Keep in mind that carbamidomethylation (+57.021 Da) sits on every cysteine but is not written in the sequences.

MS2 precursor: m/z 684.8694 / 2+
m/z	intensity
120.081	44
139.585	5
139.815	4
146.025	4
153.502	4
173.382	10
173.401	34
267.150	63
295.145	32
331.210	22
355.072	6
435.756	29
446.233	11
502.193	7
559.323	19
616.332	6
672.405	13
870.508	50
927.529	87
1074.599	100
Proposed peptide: FFFGPTLIDGVR
Confidence in the match: secure
Elemental formula: C67H97N15O16
Monoisotopic mass: 1367.7238 Da
Share of listed intensity explained: 85%
Bond coverage: 7 of 11
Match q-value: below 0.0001
Protein: methylmalonate-semialdehyde dehydrogenase (CoA acylating) (bauC, A0A0D8FXH6)
Residues: 362-373
Observed mass: 1367.724 Da
Stretches of unproven order: P5-T6, G10-R12
Peak identities:
immonium F	120.081
a2	267.150
b2	295.145
y3	331.210
y8^2+	435.756
y4	446.233
y5	559.323
y6	672.405
y8	870.508
y9	927.529
y10	1074.599

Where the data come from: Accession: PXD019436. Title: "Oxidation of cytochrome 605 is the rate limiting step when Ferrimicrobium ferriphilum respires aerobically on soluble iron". Source organism: Ferrimicrobium acidiphilum DSM 19497. Conditions of this sample: run type: fraction series; strain: DSM 19497; material: cells; fraction: basic reverse phase fraction 07. For digestion, trypsin was used. Instrument = Orbitrap Fusion; fragmentation = HCD.